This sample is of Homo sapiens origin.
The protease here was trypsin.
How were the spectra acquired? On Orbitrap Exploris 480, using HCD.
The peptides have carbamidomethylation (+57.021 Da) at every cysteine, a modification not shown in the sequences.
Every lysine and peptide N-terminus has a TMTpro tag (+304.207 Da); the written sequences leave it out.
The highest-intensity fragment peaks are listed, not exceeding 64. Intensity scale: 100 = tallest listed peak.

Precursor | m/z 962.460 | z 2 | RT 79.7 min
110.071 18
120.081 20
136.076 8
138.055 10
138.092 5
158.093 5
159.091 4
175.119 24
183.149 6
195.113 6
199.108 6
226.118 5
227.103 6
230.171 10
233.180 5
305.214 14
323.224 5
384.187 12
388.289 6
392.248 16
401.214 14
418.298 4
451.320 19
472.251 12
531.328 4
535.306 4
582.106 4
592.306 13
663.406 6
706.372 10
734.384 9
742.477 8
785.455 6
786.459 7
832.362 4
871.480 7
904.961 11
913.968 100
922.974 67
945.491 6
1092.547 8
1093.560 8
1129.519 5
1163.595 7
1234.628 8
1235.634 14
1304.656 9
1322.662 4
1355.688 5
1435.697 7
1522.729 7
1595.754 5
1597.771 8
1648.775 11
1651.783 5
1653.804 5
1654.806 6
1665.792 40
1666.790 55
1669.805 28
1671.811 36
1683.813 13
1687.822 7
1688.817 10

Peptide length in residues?
It has 14 residues.

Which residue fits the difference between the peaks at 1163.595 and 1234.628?
That is a gap of 71.033, so it matches alanine (A) (residue mass 71.037).

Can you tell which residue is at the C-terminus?
That is arginine (R).

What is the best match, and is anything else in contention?
- SMS[+79.9663]AAFCSLLAPER, 0.99

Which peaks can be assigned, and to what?
120.081: immonium F, 158.093: y1-NH3, 175.119: y1, 305.214: tag ion, 384.187: y3-NH3, 392.248: b1, 401.214: y3, 472.251: y4, 592.306: b3-H3PO4, 734.384: b5-H3PO4, 785.455: y7, 832.362: b5, 945.491: y8, 1092.547: y9, 1093.560: y9 isotope, 1163.595: y10, 1234.628: y11

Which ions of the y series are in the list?
y1, y3, y4, y7, y8, y9, y10 and y11.

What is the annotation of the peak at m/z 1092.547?
m/z 1092.547 is due to y9, that is, the last 9 residues (FCSLLAPER), charge 1+.

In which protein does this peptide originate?
Ras and Rab interactor 1 (RIN1, Q13671), residues 349 to 362.

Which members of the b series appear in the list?
b1 and b5.